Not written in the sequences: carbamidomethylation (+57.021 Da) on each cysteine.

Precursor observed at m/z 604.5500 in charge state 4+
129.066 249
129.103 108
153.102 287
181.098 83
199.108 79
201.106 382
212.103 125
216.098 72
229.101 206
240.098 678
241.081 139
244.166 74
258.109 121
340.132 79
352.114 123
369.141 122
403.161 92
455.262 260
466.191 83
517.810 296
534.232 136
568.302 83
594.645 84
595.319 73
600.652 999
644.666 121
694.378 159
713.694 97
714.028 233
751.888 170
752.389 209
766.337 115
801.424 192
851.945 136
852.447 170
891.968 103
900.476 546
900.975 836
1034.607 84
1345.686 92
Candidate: EQEPMPTVDSHEPRLGPRPRS
Chance of being right: 90%
Elemental formula: C101H163N33O34S
Precursor error: -2.1 ppm
Protein: Jupiter microtubule associated homolog 2 (JPT2, Q9H910)
Order not shown by the fragments: E1-Q2, E3-P4, T7-V8, D9-S21
Matched peaks: 240.098 b2-H2O | 241.081 b2-NH3 | 258.109 b2 | 369.141 b3-H2O | 466.191 b4-H2O | 644.666 y17+++ | 752.389 y13++ | 852.447 y15++ | 891.968 y16-H2O++ | 900.975 y16++

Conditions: The material is from Homo sapiens. Dissociation method: HCD.